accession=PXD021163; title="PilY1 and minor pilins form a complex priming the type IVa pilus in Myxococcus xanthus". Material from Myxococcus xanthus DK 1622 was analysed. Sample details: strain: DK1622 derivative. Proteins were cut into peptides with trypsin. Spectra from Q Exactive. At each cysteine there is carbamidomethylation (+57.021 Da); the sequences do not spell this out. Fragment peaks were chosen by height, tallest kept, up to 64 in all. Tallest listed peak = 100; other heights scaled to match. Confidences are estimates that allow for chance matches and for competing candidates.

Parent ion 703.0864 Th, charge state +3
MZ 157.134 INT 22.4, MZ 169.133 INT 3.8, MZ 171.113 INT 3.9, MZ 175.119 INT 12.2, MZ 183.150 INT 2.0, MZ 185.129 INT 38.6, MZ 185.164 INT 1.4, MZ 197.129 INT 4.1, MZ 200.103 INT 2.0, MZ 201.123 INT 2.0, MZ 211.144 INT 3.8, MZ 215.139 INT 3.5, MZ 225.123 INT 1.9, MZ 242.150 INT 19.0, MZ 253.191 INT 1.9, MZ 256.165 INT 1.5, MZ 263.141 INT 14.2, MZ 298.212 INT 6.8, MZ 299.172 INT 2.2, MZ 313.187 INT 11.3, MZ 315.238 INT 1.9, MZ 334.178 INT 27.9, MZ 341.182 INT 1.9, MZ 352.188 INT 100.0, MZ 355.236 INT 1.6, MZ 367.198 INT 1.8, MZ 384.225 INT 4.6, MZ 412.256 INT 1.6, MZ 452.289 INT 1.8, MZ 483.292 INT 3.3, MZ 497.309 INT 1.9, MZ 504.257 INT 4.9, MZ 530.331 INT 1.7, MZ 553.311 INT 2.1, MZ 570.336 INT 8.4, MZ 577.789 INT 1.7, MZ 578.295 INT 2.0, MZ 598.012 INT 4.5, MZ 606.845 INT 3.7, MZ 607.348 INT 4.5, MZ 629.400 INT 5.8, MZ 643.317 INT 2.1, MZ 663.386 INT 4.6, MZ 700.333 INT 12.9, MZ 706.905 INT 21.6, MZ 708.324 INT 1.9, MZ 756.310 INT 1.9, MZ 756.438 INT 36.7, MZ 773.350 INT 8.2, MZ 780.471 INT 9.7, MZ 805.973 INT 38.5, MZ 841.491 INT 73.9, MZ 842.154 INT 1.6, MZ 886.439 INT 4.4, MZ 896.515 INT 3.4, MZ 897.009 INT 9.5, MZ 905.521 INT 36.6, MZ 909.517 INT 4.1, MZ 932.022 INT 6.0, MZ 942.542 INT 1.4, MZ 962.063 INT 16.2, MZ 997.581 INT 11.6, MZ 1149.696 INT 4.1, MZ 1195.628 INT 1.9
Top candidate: LALQAVVSLFREPLPAQVR
Confidence: 99%
Not ruled out: nothing close
Modified residues: none; Elemental formula: C97H163N27O25; Theoretical neutral mass: 2106.2313 Da; Precursor error: +2.9 ppm; Intensity explained: 64%; Backbone bonds with an ion: 13 of 18; Order not fixed by the main ion series: F10-R11, P13-L14, P15-V18
Identified fragments:
MZ 157.134 INT 22.4 "a2", MZ 169.133 INT 3.8 "n/a", MZ 171.113 INT 3.9 "int. AV", MZ 175.119 INT 12.2 "y1", MZ 183.150 INT 2.0 "int. PL-CO", MZ 185.129 INT 38.6 "b2", MZ 185.164 INT 1.4 "n/a", MZ 197.129 INT 4.1 "n/a", MZ 200.103 INT 2.0 "int. QA", MZ 201.123 INT 2.0 "int. SL", MZ 211.144 INT 3.8 "int. PL", MZ 215.139 INT 3.5 "n/a", MZ 225.123 INT 1.9 "n/a", MZ 242.150 INT 19.0 "int. LQ", MZ 253.191 INT 1.9 "n/a", MZ 256.165 INT 1.5 "n/a", MZ 263.141 INT 14.2 "n/a", MZ 298.212 INT 6.8 "b3", MZ 299.172 INT 2.2 "int. QAV", MZ 313.187 INT 11.3 "int. ALQ", MZ 315.238 INT 1.9 "n/a", MZ 334.178 INT 27.9 "n/a", MZ 341.182 INT 1.9 "n/a", MZ 352.188 INT 100.0 "n/a", MZ 355.236 INT 1.6 "n/a", MZ 367.198 INT 1.8 "n/a", MZ 384.225 INT 4.6 "int. ALQA", MZ 412.256 INT 1.6 "int. LQAV", MZ 452.289 INT 1.8 "n/a", MZ 483.292 INT 3.3 "n/a", MZ 497.309 INT 1.9 "b5", MZ 504.257 INT 4.9 "n/a", MZ 530.331 INT 1.7 "n/a", MZ 553.311 INT 2.1 "y5-NH3", MZ 570.336 INT 8.4 "y5", MZ 577.789 INT 1.7 "n/a", MZ 578.295 INT 2.0 "n/a", MZ 598.012 INT 4.5 "n/a", MZ 606.845 INT 3.7 "y10(2+)", MZ 607.348 INT 4.5 "y10(2+) M+1", MZ 629.400 INT 5.8 "n/a", MZ 643.317 INT 2.1 "n/a", MZ 663.386 INT 4.6 "y11(2+)", MZ 700.333 INT 12.9 "n/a", MZ 706.905 INT 21.6 "y12(2+)", MZ 708.324 INT 1.9 "n/a", MZ 756.310 INT 1.9 "n/a", MZ 756.438 INT 36.7 "y13(2+)", MZ 773.350 INT 8.2 "n/a", MZ 780.471 INT 9.7 "y7", MZ 805.973 INT 38.5 "y14(2+)", MZ 841.491 INT 73.9 "y15(2+)", MZ 842.154 INT 1.6 "n/a", MZ 886.439 INT 4.4 "n/a", MZ 896.515 INT 3.4 "y16-H2O(2+)", MZ 897.009 INT 9.5 "y16-NH3(2+)", MZ 905.521 INT 36.6 "y16(2+)", MZ 909.517 INT 4.1 "y8", MZ 932.022 INT 6.0 "n/a", MZ 942.542 INT 1.4 "n/a", MZ 962.063 INT 16.2 "y17(2+)", MZ 997.581 INT 11.6 "y18(2+)", MZ 1149.696 INT 4.1 "n/a", MZ 1195.628 INT 1.9 "n/a"